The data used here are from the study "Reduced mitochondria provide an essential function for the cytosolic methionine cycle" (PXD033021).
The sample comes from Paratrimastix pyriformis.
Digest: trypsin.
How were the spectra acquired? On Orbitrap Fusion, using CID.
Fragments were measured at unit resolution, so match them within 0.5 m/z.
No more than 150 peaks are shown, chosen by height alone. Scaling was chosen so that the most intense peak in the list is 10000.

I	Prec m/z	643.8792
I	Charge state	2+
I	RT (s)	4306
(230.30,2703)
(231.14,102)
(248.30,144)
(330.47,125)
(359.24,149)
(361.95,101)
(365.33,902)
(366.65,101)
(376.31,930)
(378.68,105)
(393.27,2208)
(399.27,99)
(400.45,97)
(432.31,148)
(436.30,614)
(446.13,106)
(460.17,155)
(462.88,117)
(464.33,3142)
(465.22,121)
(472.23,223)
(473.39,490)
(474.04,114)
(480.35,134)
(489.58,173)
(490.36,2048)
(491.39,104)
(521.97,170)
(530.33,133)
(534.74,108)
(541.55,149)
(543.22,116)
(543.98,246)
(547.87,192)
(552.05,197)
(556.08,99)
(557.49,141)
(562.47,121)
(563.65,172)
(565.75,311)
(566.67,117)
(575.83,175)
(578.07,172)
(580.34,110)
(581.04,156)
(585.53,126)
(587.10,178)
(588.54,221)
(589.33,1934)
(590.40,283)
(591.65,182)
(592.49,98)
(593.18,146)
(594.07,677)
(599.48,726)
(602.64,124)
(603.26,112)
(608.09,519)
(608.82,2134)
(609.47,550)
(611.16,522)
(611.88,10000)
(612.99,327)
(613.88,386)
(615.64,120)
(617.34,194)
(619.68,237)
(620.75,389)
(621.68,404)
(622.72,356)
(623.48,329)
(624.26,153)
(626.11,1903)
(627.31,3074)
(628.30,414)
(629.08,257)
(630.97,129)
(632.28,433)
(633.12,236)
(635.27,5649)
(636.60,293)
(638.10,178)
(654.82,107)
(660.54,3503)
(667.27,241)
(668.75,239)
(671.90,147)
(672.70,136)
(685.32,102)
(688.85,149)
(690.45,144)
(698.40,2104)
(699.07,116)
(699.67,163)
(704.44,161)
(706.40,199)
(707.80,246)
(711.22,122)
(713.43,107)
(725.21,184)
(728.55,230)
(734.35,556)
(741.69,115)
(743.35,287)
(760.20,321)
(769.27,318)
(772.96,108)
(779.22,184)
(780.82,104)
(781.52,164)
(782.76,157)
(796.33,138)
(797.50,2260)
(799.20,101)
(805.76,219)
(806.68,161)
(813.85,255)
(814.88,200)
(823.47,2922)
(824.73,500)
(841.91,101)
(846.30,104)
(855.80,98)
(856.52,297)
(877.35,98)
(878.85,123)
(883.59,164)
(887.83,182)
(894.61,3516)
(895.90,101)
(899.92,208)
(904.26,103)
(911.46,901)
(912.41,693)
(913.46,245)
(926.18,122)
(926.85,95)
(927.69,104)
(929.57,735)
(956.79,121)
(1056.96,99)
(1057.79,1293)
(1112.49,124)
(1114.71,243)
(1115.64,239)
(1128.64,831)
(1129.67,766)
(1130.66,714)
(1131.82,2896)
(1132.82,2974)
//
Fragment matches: 365.33 a1, 376.31 y1, 393.27 b1, 436.30 a2, 464.33 b2, 465.22 b2 isotope, 473.39 y2-NH3, 490.36 y2, 491.39 y2 isotope, 589.33 y3, 590.40 y3 isotope, 599.48 a3, 609.47 b3-H2O, 627.31 b3, 628.30 b3 isotope, 635.27 precursor-H2O++, 660.54 y4, 698.40 b4, 797.50 b5, 823.47 y5, 894.61 y6, 911.46 b6
Call: (tmt)-YAYAVNK(tmt) (confidence 0.99)
Modified residues: a TMT 6/10/11-plex tag on the N-terminus and a TMT 6/10/11-plex tag on K7
Calculated mass: 1285.7436 Da
Error: +0.2 ppm
Explained intensity: 44%
Bonds covered: 6 of 6
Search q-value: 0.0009
Organism: Paratrimastix pyriformis
Precursor neutral mass: 1285.744 Da